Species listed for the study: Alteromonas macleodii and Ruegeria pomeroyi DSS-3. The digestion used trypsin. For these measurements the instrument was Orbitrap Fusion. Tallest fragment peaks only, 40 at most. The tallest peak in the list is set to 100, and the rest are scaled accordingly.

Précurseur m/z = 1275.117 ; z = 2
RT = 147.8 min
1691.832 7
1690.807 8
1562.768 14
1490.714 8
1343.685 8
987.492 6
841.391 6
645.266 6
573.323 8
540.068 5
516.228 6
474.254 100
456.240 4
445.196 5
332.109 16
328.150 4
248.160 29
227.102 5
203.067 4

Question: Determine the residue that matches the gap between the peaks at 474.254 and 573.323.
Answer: A gap of 99.069 fits valine (V), residue mass 99.068.

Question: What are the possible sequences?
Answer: SDELAETIEAFGDALGDLEVPETK
Confidence: probable, 90%
Runners-up: none close

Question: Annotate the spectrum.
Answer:
203.067,b2
227.102,int(PE)
248.160,y2
328.150,int(PET)
332.109,b3
445.196,b4
456.240,y4-18
474.254,y4
516.228,b5
573.323,y5
645.266,b6
841.391,b8-18
987.492,y9
1343.685,y13
1490.714,y14
1690.807,y16